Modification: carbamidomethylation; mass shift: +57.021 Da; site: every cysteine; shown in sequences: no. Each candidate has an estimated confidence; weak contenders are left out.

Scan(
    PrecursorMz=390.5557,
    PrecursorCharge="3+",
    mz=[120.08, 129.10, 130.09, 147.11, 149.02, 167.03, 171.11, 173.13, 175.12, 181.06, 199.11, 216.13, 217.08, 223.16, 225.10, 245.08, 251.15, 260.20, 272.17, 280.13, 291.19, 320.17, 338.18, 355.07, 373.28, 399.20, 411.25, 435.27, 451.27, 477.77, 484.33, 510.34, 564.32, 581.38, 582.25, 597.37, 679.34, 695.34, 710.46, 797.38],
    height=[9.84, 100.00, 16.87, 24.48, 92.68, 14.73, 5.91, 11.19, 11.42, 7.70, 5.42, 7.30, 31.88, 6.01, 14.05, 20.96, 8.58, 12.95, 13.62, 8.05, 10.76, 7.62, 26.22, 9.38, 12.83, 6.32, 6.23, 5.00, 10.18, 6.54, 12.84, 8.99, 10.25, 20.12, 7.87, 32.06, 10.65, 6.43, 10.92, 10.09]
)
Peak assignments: y1 (147.11) | y2 (260.20) | y3 (373.28) | y4 (510.34) | y5 (597.37) | y6 (710.46) | y8^2+ (477.77) | b2 (216.13) | b7 (797.38) | b7^2+ (399.20) | y1-18 (129.10) | y1-17 (130.09) | y7-18^2+ (411.25) | b2-17 (199.11) | internal-LSH-18 (320.17) | internal-LSH (338.18)
Call: SKDELSHILK
Confidence: 0.99
Mods: none | Chemical formula: C51H88N14O17 | Monoisotopic mass: 1168.6452 Da | Error: +0.1 ppm | Measured neutral mass: 1168.645 Da | Order taken from the database: S1-K2, D3-E4

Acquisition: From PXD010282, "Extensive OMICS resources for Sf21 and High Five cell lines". Organisms in this study: Spodoptera frugiperda and Trichoplusia ni. Sample details: strain: High Five; material: cells; extract: tryptic peptides, high pH reversed-phase prefractionated; method: MaxQuant Andromeda peak list, HCD FTMS. Digest: trypsin. Fragment peaks have been charge-reduced to 1+ wherever their charge could be determined.